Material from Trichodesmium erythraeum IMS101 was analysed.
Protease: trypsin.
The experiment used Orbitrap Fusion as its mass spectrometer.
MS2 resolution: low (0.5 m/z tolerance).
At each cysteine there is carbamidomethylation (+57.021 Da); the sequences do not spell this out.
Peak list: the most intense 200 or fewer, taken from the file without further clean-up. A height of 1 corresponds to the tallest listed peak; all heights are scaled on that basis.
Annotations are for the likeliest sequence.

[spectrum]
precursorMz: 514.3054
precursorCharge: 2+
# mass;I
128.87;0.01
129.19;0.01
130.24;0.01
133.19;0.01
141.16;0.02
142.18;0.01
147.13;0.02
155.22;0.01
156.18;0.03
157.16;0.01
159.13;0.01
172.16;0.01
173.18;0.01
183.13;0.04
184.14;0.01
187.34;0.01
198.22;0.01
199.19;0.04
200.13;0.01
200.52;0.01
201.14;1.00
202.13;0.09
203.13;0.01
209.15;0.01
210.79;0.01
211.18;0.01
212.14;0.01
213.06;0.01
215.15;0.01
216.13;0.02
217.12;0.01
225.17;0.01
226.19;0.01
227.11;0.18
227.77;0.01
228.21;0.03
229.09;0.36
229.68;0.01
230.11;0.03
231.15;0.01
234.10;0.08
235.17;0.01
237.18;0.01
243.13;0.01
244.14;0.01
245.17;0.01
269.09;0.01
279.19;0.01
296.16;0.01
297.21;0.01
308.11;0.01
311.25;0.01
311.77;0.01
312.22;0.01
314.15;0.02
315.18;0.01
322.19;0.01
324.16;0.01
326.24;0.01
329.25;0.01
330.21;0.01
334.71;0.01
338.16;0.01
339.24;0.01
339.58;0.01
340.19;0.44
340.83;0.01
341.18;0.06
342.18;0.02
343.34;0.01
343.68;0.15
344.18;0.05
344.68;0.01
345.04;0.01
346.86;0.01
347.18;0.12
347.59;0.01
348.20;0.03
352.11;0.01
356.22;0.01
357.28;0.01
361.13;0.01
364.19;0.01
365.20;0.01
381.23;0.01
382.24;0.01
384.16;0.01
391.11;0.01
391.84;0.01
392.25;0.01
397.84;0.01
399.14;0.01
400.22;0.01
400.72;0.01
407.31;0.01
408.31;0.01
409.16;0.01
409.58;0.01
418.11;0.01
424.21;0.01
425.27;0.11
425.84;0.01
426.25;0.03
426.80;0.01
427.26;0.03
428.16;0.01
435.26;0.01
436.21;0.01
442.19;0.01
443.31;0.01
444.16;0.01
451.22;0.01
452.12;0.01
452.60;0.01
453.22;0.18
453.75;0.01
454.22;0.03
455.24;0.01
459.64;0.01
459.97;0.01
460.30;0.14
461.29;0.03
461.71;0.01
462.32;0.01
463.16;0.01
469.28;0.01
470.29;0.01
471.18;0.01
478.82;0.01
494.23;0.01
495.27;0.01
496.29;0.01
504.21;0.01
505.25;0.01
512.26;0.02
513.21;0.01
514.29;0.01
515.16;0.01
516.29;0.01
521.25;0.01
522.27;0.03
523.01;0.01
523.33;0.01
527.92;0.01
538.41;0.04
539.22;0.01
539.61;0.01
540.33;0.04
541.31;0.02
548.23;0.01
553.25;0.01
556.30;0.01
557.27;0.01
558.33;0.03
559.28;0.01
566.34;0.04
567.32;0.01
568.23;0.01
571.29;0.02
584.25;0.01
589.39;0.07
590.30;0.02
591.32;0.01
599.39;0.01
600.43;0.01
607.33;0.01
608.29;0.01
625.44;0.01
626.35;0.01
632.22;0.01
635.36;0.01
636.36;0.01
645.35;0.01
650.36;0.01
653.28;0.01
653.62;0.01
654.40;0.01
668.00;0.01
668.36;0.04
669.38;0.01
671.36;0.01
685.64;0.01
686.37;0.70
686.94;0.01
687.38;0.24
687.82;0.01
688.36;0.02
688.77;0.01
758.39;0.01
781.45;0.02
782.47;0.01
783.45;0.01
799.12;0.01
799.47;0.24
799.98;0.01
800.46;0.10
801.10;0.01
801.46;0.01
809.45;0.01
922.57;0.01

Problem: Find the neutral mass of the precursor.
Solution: (m/z − 1.00728) × 2 = 1026.596 Da.

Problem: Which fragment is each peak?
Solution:
- y1, 147.13
- a2, 201.14
- b2, 229.09
- y2, 234.10
- y6 2+, 343.68
- y3, 347.18
- y4, 460.30
- y4 iso1, 461.29
- a5, 540.33
- y5-H2O, 571.29
- y5, 589.39
- y5 iso1, 590.30
- y6-H2O, 668.36
- y6-H2O iso1, 669.38
- y6, 686.37
- y7-H2O, 781.45
- y7-H2O iso1, 782.47
- y7, 799.47

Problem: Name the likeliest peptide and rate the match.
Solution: DILPELLSK, very high, 99%

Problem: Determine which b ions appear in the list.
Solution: b2.

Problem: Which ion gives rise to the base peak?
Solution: The m/z 201.14 peak is a2, meaning the first 2 residues (DI), charge 1+, minus CO.

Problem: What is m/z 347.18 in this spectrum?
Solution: The peak at m/z 347.18 belongs to y3, i.e. the last 3 residues (LSK), charge 1+.

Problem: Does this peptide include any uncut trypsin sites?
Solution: No missed cleavages.